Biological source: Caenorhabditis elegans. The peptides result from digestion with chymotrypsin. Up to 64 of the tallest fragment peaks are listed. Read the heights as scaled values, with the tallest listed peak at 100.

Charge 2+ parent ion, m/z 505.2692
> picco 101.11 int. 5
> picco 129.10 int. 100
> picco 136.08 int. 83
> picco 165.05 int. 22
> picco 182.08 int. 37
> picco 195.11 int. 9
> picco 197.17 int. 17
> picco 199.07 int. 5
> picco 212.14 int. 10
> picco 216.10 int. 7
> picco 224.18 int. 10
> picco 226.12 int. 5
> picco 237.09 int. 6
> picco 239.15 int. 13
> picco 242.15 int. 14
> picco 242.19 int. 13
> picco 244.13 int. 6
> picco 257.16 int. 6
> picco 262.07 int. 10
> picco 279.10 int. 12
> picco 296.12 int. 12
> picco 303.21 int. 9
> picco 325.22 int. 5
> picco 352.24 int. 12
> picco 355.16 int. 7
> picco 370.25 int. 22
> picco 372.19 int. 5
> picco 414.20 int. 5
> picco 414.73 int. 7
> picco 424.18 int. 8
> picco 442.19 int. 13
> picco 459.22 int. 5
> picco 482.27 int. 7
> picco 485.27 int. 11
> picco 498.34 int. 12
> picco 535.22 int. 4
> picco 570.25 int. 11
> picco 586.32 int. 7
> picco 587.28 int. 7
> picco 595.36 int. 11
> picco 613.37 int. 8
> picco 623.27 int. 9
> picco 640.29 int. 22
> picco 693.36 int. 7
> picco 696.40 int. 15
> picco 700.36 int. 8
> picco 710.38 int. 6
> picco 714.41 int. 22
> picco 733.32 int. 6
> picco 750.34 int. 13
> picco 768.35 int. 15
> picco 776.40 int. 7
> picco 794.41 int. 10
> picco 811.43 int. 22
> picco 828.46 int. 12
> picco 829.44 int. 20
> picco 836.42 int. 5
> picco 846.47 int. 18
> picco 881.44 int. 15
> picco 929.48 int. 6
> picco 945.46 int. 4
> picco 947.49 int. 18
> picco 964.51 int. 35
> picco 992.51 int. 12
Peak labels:
* 182.08 = y1
* 296.12 = y2
* 640.29 = y5
* 768.35 = y6
* 881.44 = y7
* 242.19 = b2
* 370.25 = b3
* 498.34 = b4
* 613.37 = b5
* 714.41 = b6
* 828.46 = b7
* 414.73 = b7^2+
* 279.10 = y2-17
* 623.27 = y5-17
* 750.34 = y6-18
* 224.18 = b2-18
* 352.24 = b3-18
* 595.36 = b5-18
* 696.40 = b6-18
* 811.43 = b7-17
* 101.11 = a1
* 216.10 = int. TN
* 242.15 = int. LQ
* 244.13 = int. KD
* 257.16 = int. QK
* 372.19 = int. QKD
* 459.22 = int. KDTN
* 485.27 = int. LQKD
* 136.08 = imm(Y)
Putative IDs:
1. KLQKDTNY (secure, 99%)
PTMs: none | Calculated monoisotopic mass: 1008.5240 Da | Cleavages seen: 7 of 7 | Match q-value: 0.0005 | Stretches of unproven order: none